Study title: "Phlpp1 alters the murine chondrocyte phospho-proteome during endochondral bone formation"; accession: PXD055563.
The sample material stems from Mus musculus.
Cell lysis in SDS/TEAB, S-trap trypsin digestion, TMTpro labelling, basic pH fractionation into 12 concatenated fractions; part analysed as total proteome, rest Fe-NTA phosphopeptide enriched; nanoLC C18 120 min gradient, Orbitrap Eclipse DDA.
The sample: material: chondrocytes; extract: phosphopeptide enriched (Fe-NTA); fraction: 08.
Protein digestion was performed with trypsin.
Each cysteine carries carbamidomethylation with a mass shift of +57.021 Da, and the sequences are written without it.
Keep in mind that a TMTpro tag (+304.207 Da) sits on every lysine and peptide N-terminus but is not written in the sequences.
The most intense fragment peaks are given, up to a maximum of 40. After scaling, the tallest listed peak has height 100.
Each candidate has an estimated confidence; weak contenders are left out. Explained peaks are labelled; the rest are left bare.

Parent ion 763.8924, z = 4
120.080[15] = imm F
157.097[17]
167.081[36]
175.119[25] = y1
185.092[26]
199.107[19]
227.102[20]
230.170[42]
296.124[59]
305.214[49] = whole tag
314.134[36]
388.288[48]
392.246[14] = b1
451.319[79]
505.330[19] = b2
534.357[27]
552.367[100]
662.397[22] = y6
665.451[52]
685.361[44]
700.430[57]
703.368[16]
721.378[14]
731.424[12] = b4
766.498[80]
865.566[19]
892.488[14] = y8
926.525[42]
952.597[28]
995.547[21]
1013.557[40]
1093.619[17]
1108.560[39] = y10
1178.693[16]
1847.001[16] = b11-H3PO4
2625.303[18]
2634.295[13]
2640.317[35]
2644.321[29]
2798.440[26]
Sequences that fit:
  SLPELDRDKS[+79.9663]DSETEGLVFAR	0.90
PTMs: phosphorylation on S10
Molecular formula: C116[13C]14H213N30[15N]4O47P
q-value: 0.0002
Protein: Erythrocyte membrane protein band 4.1 like 1 (Epb41l1, E9PV14)
Residues: 1316-1336
Species: Mus musculus
Order taken from the database: P3-E4, L5-D11, S12-E13, T14-E15, G16-A20